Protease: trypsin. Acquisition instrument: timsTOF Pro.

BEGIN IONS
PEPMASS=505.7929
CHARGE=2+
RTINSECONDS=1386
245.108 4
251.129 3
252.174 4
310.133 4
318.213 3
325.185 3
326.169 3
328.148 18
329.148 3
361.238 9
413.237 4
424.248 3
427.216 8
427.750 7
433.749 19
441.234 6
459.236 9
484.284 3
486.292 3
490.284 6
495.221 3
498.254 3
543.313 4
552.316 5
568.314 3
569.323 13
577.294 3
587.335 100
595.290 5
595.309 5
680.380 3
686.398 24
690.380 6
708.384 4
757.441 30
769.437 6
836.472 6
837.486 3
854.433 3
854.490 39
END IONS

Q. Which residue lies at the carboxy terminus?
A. K = lysine.

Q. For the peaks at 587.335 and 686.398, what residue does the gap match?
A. Gap: 99.063 | Match: valine (V) | Residue mass: 99.068

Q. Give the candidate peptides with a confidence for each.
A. {"[+57.0215]-VPAVPETLK": "90%"}

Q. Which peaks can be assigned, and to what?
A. 587.335: y5; 854.490: y8; 757.441: y7; 686.398: y6; 328.148: int(PET); 569.323: y5-H2O; 361.238: y3; 427.216: int(VPET); 427.750: y8(2+); 836.472: y8-H2O; 490.284: y4; 424.248: b4; 325.185: b3; 326.169: int(VPE)

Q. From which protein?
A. Large ribosomal subunit protein uL30 (Rpl7, P05426), residues 23 to 31 (not unique: other genes encoding it, 3).